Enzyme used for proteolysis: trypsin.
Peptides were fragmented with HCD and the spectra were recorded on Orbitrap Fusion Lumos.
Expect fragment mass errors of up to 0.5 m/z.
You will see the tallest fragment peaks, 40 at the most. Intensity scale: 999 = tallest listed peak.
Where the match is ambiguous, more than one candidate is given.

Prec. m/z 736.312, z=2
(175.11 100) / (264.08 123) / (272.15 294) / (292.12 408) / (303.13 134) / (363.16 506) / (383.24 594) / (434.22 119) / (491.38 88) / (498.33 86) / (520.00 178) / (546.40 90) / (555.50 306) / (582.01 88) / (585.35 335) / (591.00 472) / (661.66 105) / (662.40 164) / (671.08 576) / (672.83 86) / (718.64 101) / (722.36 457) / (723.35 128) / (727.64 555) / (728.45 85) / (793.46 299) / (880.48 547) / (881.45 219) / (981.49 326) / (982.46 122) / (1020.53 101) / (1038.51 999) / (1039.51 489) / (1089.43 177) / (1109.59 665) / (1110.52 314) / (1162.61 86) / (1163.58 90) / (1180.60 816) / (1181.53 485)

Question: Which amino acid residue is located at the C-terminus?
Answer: R, arginine.

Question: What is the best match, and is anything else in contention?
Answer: {"MC[+57.0215]AAGTSAHSDHAR": "99%"}

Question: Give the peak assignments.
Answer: 175.11 is y1 | 264.08 is a2 | 292.12 is b2 | 363.16 is b3 | 383.24 is y3 | 434.22 is b4 | 491.38 is y9^2+ or b5 | 498.33 is y4 | 520.00 is y10^2+ | 546.40 is y11-H2O^2+ | 555.50 is y11^2+ | 582.01 is y12-H2O^2+ | 585.35 is y5 | 591.00 is y12^2+ | 671.08 is y13^2+ | 722.36 is y6 | 723.35 is y6 M+1 | 727.64 is parent-H2O^2+ | 793.46 is y7 | 880.48 is y8 | 881.45 is y8 M+1 | 981.49 is y9 | 982.46 is y9 M+1 | 1020.53 is y10-H2O | 1038.51 is y10 | 1039.51 is y10 M+1 | 1089.43 is b11 | 1109.59 is y11 | 1110.52 is y11 M+1 | 1162.61 is y12-H2O | 1163.58 is y12-NH3 | 1180.60 is y12 | 1181.53 is y12 M+1

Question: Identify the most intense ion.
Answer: m/z 1038.51 represents y10, namely the last 10 residues (GTSAHSDHAR), charge 1+.

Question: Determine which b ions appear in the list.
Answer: b2, b3, b4 and b11.

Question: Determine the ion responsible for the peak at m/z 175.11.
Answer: Identity of m/z 175.11: y1 - the last residue (R), charge 1+.

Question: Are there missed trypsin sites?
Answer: No missed cleavages.